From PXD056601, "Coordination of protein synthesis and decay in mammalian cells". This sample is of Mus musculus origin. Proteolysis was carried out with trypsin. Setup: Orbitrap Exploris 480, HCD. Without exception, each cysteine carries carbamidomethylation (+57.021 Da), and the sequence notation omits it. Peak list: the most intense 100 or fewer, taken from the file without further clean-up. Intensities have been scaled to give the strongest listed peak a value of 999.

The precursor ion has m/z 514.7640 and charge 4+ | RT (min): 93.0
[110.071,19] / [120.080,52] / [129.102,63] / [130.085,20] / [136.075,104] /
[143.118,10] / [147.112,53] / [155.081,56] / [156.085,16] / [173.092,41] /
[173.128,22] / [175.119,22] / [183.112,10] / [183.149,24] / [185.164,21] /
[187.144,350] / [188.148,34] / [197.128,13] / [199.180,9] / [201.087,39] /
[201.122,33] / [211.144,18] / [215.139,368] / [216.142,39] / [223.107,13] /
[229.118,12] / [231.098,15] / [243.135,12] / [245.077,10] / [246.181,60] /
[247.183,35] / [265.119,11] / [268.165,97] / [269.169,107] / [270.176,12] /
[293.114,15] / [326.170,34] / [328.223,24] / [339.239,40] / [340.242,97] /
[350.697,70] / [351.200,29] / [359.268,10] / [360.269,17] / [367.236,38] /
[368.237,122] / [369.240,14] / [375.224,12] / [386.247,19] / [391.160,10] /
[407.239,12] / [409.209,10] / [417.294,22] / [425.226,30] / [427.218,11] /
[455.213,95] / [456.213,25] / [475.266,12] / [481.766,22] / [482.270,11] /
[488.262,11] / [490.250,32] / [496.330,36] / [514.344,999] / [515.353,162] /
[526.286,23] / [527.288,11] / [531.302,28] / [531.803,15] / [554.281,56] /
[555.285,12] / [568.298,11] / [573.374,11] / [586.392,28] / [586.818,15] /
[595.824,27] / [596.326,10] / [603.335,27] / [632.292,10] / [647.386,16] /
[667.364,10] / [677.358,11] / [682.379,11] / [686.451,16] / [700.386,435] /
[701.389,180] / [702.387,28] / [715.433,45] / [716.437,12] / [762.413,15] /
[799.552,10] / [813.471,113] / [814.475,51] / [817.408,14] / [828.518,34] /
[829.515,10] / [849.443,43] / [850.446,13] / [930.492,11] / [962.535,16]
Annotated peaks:
147.112: y1 +K
647.386: y5
762.413: y6 +D
849.443: y7 +S
425.226: y7^2
962.535: y8 +L
481.766: y8^2
531.302: y9^2 +V
595.824: y10^2 +E
677.358: y11^2 +Y
391.160: b3 +FQD
632.292: b6 +LGA
129.102: y1-18
130.085: y1-17
586.818: y10-18^2
120.080: immonium F
136.075: immonium Y
482.270: y8^2 13C
531.803: y9^2 13C
596.326: y10^2 13C
850.446: y7 13C
Candidate: FQDLGAAYEVLSDSEKRK [0.90]
PTMs: none
Elemental formula: C90H142N24O31
Calculated monoisotopic mass: 2055.0273 Da
Error: -0.2 ppm
Cleavages seen: 10 of 17
From protein: DnaJ homolog subfamily B member 11 (Dnajb11, Q99KV1)
Position in protein: 67-84
Observed mass: 2055.027 Da
Order taken from the database: F1-D3, L4-A6, S14-R17
Probably co-isolated: TLIPLDEVK (2+, m/z 514.31): b2 215.139, y2 246.181, b3 328.223, y3 375.224, y4 490.250, y5 603.335, y6 700.386, y7 813.471